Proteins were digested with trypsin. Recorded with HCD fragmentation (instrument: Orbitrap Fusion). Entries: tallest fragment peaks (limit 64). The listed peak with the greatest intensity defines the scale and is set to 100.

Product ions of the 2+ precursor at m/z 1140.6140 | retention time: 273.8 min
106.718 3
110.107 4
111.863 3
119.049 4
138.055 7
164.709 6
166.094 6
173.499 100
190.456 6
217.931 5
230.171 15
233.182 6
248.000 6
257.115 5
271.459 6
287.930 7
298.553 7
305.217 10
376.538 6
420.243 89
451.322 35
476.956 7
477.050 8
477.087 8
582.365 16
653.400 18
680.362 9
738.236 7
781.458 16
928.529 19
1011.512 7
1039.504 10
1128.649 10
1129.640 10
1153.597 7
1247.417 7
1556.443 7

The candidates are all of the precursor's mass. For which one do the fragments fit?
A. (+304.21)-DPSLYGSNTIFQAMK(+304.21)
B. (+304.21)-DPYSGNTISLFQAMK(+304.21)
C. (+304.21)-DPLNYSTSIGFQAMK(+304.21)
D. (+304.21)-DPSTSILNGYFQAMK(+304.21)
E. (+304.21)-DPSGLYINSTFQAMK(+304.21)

Answer: B, (+304.21)-DPYSGNTISLFQAMK(+304.21).

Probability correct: 0.99
Annotated peaks: whole tag = 305.217 | b1 = 420.243 | y1 = 451.322 | y2 = 582.365 | y3 = 653.400 | b3 = 680.362 | y4 = 781.458 | y5 = 928.529 | a7 = 1011.512 | b7 = 1039.504 | y7 = 1128.649